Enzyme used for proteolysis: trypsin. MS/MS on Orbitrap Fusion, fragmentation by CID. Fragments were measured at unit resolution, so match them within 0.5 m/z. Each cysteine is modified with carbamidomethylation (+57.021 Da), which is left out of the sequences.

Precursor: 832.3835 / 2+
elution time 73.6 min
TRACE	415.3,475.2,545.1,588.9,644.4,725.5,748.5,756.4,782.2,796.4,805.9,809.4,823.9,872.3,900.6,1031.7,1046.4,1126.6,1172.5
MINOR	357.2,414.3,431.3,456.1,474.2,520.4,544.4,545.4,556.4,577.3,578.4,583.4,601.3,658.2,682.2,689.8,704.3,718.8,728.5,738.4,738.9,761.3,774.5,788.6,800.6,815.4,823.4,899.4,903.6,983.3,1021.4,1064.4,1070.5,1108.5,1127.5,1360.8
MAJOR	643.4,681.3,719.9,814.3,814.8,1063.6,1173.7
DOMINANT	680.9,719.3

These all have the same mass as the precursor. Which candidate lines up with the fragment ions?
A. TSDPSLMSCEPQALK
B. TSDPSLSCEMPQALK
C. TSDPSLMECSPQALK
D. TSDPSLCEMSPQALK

TSDPSLCEMSPQALK (D).

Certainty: almost certain
Peak annotations:
- 556.4: y5
- 583.4: b6-18
- 588.9: y10^2
- 601.3: b6
- 643.4: y6
- 644.4: y6 M+1
- 680.9: y12^2
- 738.4: y13^2
- 756.4: y7-18
- 761.3: b7
- 774.5: y7
- 782.2: y14^2
- 823.4: precursor-18^2
- 872.3: b8-18
- 903.6: y8
- 1021.4: b9
- 1046.4: y9-17
- 1063.6: y9
- 1108.5: b10
- 1360.8: y12